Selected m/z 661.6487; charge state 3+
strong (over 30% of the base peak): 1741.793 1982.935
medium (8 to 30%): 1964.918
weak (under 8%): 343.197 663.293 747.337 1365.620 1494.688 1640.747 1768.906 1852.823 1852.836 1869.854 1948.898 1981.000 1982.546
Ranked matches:
  IQTFQGDSDHNWK[+86.0368]IAH, 40%
Precursor neutral mass: 1981.924 Da
Fragment ions:
* 343.20 = b3
* 747.34 = y12^2
* 1365.62 = y11
* 1640.75 = y13
* 1741.79 = y14
* 1852.82 = y15-NH3
* 1869.85 = y15
* 1982.94 = parent

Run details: Material from Mus musculus was analysed. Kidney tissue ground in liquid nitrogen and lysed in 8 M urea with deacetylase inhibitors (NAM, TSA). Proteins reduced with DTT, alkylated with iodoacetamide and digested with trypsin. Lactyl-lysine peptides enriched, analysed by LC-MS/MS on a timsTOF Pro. Sample conditions: material: kidney. Digestion of the proteins employed trypsin. Note that the instrument was timsTOF Pro. Note that fragments of known charge are reported as if singly charged.